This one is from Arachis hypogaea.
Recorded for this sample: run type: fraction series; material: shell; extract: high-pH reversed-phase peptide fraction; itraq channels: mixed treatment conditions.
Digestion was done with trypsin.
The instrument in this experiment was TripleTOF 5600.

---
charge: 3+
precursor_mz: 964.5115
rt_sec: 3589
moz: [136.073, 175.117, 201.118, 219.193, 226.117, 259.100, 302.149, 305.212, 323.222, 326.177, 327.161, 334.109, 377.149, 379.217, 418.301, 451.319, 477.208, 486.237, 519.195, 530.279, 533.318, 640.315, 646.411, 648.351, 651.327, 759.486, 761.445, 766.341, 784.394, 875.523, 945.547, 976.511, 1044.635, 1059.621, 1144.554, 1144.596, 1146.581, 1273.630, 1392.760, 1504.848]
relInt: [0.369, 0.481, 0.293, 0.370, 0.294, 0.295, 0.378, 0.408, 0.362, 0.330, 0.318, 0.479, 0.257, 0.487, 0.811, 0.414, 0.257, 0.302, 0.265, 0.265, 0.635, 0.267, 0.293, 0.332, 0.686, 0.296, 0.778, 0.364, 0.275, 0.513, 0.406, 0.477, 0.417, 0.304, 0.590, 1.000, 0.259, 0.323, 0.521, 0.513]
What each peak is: imm(Y) 136.073, y1 175.117, tag ion 305.212, b1 418.301, b2 533.318, b3 648.351, y6 651.327, b4 761.445, y7 766.341, b6 945.547, y11 1144.554, y12 1273.630
Best candidate: [iTRAQ8plex]-IDDLIANSMDILEPAPIDAYGNAR
P(correct): 90%
Modified residues: an iTRAQ 8-plex tag on the N-terminus | Calculated monoisotopic mass: 2890.4689 Da | Precursor error: +15.1 ppm | Bonds covered: 10 of 23 | From protein: 5-formyltetrahydrofolate cyclo-ligase (Ahy_A05g025786, A0A445D9F7) | Residues: 114-137 | Organism: Arachis hypogaea | Precursor neutral mass: 2890.513 Da | Order not fixed by the main ion series: I5-A6, N7-L12, P14-I17, A19-A23